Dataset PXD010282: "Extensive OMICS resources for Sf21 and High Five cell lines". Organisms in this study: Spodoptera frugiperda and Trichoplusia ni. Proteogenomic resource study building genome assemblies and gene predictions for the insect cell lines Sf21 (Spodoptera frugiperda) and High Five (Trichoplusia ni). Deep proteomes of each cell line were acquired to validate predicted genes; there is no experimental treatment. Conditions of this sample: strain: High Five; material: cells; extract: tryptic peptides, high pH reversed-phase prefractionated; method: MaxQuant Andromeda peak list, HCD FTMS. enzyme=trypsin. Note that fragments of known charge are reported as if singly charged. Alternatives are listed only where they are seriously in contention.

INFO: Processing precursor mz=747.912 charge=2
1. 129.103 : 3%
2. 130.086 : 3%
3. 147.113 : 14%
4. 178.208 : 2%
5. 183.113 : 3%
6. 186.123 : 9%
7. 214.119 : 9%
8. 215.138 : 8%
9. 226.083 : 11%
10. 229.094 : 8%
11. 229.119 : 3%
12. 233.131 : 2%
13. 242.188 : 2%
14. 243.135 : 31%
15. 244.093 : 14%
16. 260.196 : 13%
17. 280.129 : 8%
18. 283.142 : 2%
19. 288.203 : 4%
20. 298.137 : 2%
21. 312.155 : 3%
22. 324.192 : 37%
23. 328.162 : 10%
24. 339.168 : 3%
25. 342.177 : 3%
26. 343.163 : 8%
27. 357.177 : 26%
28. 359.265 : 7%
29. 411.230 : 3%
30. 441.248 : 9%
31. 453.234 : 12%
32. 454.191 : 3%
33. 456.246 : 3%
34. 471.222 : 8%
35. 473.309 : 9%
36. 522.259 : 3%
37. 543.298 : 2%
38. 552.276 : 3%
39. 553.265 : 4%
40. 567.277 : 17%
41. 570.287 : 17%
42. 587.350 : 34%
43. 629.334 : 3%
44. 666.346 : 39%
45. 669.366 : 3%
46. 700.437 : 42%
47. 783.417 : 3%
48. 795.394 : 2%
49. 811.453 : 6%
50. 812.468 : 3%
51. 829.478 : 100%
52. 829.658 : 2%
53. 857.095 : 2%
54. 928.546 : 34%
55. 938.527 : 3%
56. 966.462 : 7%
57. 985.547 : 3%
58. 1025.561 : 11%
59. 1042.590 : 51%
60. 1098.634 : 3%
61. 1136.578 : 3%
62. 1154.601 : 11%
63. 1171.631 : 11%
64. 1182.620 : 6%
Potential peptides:
1. (pyro)-QVLENVEINNVIK, almost certain
Molecular formula: C66H111N17O22 | Explained intensity: 85% | Bonds covered: 10 of 12 | Organism: Trichoplusia ni | Measured neutral mass: 1493.809 Da | Order not shown by the fragments: Q1-L3
Matched peaks:
129.103: y1-H2O+
130.086: y1-NH3+
147.113: y1+
183.113: a2+
186.123: int. NV-CO
214.119: int. NV
215.138: int. LE-CO
226.083: int. EN-H2O
229.094: int. NN
229.119: int. VE
242.188: y2-H2O+
243.135: int. LE
244.093: int. EN
260.196: y2+
324.192: b3+
328.162: int. NNV
339.168: int. LEN-H2O
342.177: int. INN
343.163: int. ENV
357.177: int. LEN
359.265: y3+
441.248: int. INNV
453.234: b4+
456.246: int. VLEN
471.222: int. EINN
473.309: y4+
567.277: b5+
587.350: y5+
666.346: b6+
700.437: y6+
795.394: b7+
829.478: y7+
928.546: y8+
1025.561: y9-NH3+
1042.590: y9+
1154.601: y10-NH3+
1171.631: y10+